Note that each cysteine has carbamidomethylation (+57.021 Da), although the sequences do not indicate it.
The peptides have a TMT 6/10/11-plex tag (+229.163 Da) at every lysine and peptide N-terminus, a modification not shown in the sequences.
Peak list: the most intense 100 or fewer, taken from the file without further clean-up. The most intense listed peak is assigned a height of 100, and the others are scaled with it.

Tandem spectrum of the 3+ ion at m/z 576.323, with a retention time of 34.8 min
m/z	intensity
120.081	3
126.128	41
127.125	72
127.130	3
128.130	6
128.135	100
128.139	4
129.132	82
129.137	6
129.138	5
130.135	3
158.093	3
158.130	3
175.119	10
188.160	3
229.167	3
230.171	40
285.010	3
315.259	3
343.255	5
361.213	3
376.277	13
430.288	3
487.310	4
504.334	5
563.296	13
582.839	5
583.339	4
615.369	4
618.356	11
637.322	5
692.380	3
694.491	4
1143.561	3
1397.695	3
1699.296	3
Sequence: LSFDKDAMVSR (secure)
Elemental formula: C70[13C]8H129N17[15N]2O22S
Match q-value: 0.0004
Protein: Transaldolase (taldo1, Q6P6Y0)
Location: 111-121
Neutral mass: 1725.947 Da
Order not fixed by the main ion series: F3-D4, K5-D6, M8-S10
Matched peaks: y(1) (175.119), y(5) (563.296), b(1) (343.255), b(2) (430.288), b(4) (692.380), b(6)²⁺ (582.839), b(7)²⁺ (618.356), y(1)-NH3 (158.093), a(1) (315.259), immonium F (120.081), cleaved tag (230.171), reporter ion (126.128), reporter ion (127.125), reporter ion (127.130), reporter ion (128.130), reporter ion (128.135), reporter ion (128.139), reporter ion (129.132), reporter ion (129.137), reporter ion (129.138), reporter ion (130.135), b(6)²⁺ M+1 (583.339)

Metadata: organism=Danio rerio. Conditions of this sample: material: testis; time: 21 days exposure. Digestion was done with trypsin. The instrument in this experiment was Q Exactive.